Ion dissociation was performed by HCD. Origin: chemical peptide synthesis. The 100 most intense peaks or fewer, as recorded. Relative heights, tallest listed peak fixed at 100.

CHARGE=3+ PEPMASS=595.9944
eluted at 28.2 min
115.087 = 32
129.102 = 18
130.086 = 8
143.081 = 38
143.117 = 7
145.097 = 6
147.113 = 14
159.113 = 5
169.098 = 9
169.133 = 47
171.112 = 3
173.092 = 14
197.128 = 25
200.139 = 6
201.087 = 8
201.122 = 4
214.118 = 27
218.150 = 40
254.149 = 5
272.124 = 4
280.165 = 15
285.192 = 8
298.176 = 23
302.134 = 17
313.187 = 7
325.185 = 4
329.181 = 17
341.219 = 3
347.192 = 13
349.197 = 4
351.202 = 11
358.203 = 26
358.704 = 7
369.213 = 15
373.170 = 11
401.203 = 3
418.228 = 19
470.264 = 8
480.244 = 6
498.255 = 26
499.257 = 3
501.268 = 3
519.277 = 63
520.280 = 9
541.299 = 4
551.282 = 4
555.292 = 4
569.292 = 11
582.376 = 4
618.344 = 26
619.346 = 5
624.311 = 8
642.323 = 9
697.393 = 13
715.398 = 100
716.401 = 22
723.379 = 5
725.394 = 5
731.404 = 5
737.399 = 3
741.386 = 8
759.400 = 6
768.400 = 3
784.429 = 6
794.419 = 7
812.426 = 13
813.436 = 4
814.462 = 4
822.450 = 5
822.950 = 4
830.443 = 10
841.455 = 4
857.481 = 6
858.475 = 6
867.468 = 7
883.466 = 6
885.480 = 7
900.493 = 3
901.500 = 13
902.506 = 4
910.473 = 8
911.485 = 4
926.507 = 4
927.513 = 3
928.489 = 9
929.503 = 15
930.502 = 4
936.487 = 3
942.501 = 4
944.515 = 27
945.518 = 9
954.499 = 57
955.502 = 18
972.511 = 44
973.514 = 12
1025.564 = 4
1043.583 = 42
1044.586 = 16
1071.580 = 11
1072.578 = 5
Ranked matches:
* AAAVLRDSTSVPVTAEAK [high]
Elemental formula: C76H132N22O27
Monoisotopic mass: 1784.9632 Da
Peak labels:
| m/z | ion |
|---|---|
| 147.113 | y1 |
| 218.150 | y2 |
| 347.192 | y3 |
| 418.228 | y4 |
| 519.277 | y5 |
| 618.344 | y6 |
| 715.398 | y7 |
| 358.203 | y7++ |
| 814.462 | y8 |
| 901.500 | y9 |
| 737.399 | y14++ |
| 822.450 | y16++ |
| 143.081 | b2 |
| 214.118 | b3 |
| 313.187 | b4 |
| 582.376 | b6 |
| 697.393 | b7 |
| 784.429 | b8 |
| 885.480 | b9 |
| 972.511 | b10 |
| 1071.580 | b11 |
| 129.102 | y1-H2O |
| 130.086 | y1-NH3 |
| 200.139 | y2-H2O |
| 201.122 | y2-NH3 |
| 329.181 | y3-H2O |
| 401.203 | y4-NH3 |
| 501.268 | y5-H2O |
| 867.468 | b9-H2O |
| 954.499 | b10-H2O |
| 115.087 | a2 |
| 285.192 | a4 |
| 857.481 | a9 |
| 944.515 | a10 |
| 1043.583 | a11 |
| 143.117 | internal-AV-CO |
| 145.097 | internal-TA-CO |
| 169.133 | internal-VP-CO |
| 171.112 | internal-AV |
| 173.092 | internal-TA |
| 197.128 | internal-VP |
| 201.087 | internal-AE |
| 272.124 | internal-AEA |
| 280.165 | internal-PVT-H2O |
| 298.176 | internal-PVT |
| 302.134 | internal-TAE |
| 369.213 | internal-PVTA |
| 373.170 | internal-TAEA |
| 498.255 | internal-PVTAE |
| 569.292 | internal-PVTAEA |
| 358.704 | y7++ iso1 |
| 499.257 | internal-PVTAE iso1 |
| 520.280 | y5 iso1 |
| 619.346 | y6 iso1 |
| 716.401 | y7 iso1 |
| 822.950 | y16++ iso1 |
| 902.506 | y9 iso1 |
| 945.518 | a10 iso1 |
| 955.502 | b10-H2O iso1 |
| 973.514 | b10 iso1 |
| 1044.586 | a11 iso1 |
| 1072.578 | b11 iso1 |